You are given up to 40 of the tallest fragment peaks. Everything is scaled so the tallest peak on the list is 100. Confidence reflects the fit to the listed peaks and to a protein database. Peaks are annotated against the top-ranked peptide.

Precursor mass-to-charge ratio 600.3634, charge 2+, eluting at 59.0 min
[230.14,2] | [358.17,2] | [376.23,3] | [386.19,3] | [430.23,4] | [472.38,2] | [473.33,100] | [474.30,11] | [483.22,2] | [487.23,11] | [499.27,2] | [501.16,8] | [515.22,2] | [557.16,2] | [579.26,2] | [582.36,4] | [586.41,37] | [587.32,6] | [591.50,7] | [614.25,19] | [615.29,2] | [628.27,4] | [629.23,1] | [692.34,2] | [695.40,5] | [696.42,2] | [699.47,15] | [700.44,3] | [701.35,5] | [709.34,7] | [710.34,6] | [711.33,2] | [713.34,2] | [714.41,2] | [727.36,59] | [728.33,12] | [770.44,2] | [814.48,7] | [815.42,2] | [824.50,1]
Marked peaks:
ion	m/z
y1	376.23
y2	473.33
y3	586.41
y4	699.47
b5	501.16
b6	614.25
b7	727.36
b5-H2O	483.22
b7-H2O	709.34
precursor-H2O²⁺	591.50
y2+i	474.30
y3+i	587.32
b6+i	615.29
y4+i	700.44
b7+i	728.33
Assignment: AVDSQILPK(tmt) - high, 99%
Modifications: a TMT 6/10/11-plex tag on K9
Molecular formula: C51[13C]4H95N12[15N]O16
Monoisotopic mass: 1198.7124 Da
Precursor error: -0.2 ppm
Explained intensity: 79%
Source protein: Large ribosomal subunit protein eL6 (RPL6, Q02878)
Protein positions: 252-260
Protein's organism: Homo sapiens
Residues whose order the peaks leave open: A1-Q5

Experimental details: The origin of the sample is Homo sapiens. Recorded for this sample: strain: SH-SY5Y; material: cell lysate; extract: streptavidin enrichment of probe-labelled proteins. The digesting enzyme was trypsin. Acquisition details: instrument Orbitrap Fusion Lumos, fragmentation CID. Fragment tolerance: 0.5 m/z.